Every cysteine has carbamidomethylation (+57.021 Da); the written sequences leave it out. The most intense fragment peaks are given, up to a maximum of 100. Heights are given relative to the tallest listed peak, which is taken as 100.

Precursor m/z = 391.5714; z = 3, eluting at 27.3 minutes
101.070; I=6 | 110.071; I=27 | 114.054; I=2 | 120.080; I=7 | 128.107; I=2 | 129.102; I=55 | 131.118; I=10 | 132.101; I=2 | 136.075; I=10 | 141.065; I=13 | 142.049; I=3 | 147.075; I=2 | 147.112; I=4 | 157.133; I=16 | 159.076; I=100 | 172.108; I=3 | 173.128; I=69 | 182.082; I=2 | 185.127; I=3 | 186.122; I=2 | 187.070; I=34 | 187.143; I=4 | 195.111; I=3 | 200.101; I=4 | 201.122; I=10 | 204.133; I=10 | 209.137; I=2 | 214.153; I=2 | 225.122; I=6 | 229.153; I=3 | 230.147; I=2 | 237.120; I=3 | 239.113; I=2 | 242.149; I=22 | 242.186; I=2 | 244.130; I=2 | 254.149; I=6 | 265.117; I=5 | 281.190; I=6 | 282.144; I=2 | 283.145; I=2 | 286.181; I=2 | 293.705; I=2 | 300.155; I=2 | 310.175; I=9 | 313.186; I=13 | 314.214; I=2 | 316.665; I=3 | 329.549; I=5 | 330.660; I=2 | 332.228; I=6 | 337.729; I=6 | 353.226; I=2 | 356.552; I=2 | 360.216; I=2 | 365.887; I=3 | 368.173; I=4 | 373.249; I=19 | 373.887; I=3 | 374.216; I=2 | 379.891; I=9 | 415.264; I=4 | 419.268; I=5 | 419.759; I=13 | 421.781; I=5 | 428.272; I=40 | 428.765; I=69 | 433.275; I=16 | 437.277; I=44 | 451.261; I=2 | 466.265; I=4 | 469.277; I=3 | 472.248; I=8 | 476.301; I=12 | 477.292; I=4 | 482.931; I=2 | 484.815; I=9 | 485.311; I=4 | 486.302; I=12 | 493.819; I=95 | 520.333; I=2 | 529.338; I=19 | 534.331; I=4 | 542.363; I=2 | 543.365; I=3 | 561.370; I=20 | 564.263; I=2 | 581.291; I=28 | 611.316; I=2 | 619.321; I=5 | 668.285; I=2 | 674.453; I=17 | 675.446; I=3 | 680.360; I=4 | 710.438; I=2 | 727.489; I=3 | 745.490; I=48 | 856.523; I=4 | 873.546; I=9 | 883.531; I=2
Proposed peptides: {"DALQAIKTKGK": 0.99}
Precursor error: -0.1 ppm; Bonds covered: 10 of 10; Taxon: Homo sapiens; Observed mass: 1171.692 Da; Residues whose order the peaks leave open: none
Peak identities: y1 = 147.112, y2 = 204.133, y3 = 332.228, y4 = 433.275, y5 = 561.370, y5^2 = 281.190, y6 = 674.453, y6^2 = 337.729, y7 = 745.490, y7^2 = 373.249, y8 = 873.546, y8^2 = 437.277, y9^2 = 493.819, y9^3 = 329.549, y10^2 = 529.338, y10^3 = 353.226, b2 = 187.070, b3 = 300.155, y1-H2O = 129.102, y2-H2O = 186.122, y4-H2O = 415.264, y5-H2O = 543.365, y8-NH3 = 856.523, y8-H2O^2 = 428.272, y8-NH3^2 = 428.765, y9-H2O^2 = 484.815, y9-NH3^2 = 485.311, y10-H2O^2 = 520.333, b3-H2O = 282.144, a2 = 159.076, internal AL-CO = 157.133, internal QA-CO = 172.108, internal AL = 185.127, internal QA = 200.101, internal LQ-CO = 214.153, internal LQ = 242.149, internal IK = 242.186, internal ALQ = 313.186, imm Q = 101.070

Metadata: The biological material was derived from Homo sapiens. Fragment ions were generated by HCD.